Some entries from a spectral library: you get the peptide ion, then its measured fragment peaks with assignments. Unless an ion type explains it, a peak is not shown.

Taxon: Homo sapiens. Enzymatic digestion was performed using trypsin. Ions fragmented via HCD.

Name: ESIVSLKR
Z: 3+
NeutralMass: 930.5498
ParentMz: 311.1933
x: [159.114,173.130,175.120,185.166,187.109,189.089,199.073,201.125,208.654,213.162,239.167,243.165,252.171,268.179,286.189,292.700,300.195,301.705,303.216,349.243,358.248,392.759,399.275,401.765,416.301,485.324,486.309,503.334,584.395,585.380,602.403]
rel: [0.051,0.477,0.177,0.183,0.056,0.015,0.073,0.109,0.054,0.044,0.024,0.026,0.784,0.023,0.032,0.088,0.014,0.882,0.310,0.019,0.139,0.022,0.011,0.071,0.253,0.028,0.033,1.000,0.016,0.016,0.379]
ion: ["internal VS-CO","internal SI-CO","y1","internal IV-CO","internal VS","a2","b2-H2O","internal SI","y3^2+","internal IV","y6^3+","y4-H2O^2+","y4^2+","y7^3+","y2-NH3","y5-H2O^2+","internal SIV","y5^2+","y2","y6-H2O^2+","y6^2+","y7-H2O^2+","y3-NH3","y7^2+","y3","y4-H2O","y4-NH3","y4","y5-H2O","y5-NH3","y5"]
Conf.: near certain